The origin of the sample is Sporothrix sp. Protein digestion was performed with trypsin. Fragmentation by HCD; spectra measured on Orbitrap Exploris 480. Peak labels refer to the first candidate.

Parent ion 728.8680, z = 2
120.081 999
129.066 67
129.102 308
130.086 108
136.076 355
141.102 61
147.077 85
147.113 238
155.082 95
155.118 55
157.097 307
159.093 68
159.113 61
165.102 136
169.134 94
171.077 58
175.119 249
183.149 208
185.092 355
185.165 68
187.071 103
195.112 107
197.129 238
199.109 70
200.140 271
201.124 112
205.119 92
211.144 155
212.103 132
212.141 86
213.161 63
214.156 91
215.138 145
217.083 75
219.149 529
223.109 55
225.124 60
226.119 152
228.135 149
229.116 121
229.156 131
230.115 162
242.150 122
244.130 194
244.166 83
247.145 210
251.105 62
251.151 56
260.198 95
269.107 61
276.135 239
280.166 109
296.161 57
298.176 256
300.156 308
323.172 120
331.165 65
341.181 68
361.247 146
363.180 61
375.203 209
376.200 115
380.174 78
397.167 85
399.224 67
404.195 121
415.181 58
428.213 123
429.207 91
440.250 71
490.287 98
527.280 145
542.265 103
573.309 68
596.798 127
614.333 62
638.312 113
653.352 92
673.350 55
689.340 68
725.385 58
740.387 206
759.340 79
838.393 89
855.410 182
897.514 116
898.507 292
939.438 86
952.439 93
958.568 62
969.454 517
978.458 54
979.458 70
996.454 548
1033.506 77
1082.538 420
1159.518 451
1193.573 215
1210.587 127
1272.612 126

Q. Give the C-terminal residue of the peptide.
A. The residue is lysine (K).

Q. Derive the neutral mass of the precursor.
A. Result 1455.721 Da; calc: (m/z − 1.00728) × 2.

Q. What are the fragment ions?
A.
120.081  immonium F
219.149  a2
969.454  y8
1082.538  y9
136.076  immonium Y
129.102  y1-18
147.113  y1
1193.573  y10-17
247.145  b2
375.203  b3
740.387  y6
855.410  y7
361.247  y3
1210.587  y10
596.798  y10-18(2+)
428.213  y7(2+)
130.086  y1-17
490.287  y4
260.198  y2
952.439  y8-17
653.352  y5
838.393  y7-17

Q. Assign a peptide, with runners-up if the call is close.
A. VFQLNDSYETLK, very high, 99%

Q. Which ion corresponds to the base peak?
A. Assignment for m/z 120.081: immonium F, i.e. the immonium ion of phenylalanine.

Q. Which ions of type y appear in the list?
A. y1, y2, y3, y4, y5, y6, y7, y8, y9 and y10.

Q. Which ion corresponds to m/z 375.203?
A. Ion: b3. m/z: 375.203. Corresponds to the first 3 residues (VFQ), charge 1+.

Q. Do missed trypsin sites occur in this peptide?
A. None were missed.